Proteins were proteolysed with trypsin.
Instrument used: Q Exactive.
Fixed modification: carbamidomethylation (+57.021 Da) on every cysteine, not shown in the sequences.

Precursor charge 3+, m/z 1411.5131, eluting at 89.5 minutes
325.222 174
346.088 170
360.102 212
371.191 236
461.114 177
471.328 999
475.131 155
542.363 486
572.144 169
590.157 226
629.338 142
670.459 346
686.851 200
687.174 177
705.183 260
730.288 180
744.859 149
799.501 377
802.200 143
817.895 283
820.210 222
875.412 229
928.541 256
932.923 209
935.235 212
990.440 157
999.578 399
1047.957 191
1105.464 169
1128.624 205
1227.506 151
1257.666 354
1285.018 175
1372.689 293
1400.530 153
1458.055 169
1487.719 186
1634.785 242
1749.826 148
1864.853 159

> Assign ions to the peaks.
471.328 (y(4)), 542.363 (y(5) +A), 670.459 (y(6) +K), 799.501 (y(7) +E), 928.541 (y(8) +E), 999.578 (y(9) +A), 1128.624 (y(10) +E), 1257.666 (y(11) +E), 629.338 (y(11)(2+)), 1372.689 (y(12) +D), 686.851 (y(12)(2+)), 1487.719 (y(13) +D), 1634.785 (y(14) +F), 817.895 (y(14)(2+)), 1749.826 (y(15) +D), 875.412 (y(15)(2+)), 1864.853 (y(16) +D), 932.923 (y(16)(2+)), 990.440 (y(17)(2+) +D), 1047.957 (y(18)(2+) +D), 1105.464 (y(19)(2+) +D), 1227.506 (y(21)(2+) +ED), 1285.018 (y(22)(2+) +D), 371.191 (b(4)), 730.288 (b(7) +EDD), 325.222 (PVK internal), 346.088 (DDD internal), 360.102 (DED internal), 461.114 (DDDD internal), 475.131 (DEDD internal)

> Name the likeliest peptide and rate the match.
LAADEDDDDDDEDDDDEDDDDDDFDDEEAEEKAPVKK, probability 0.99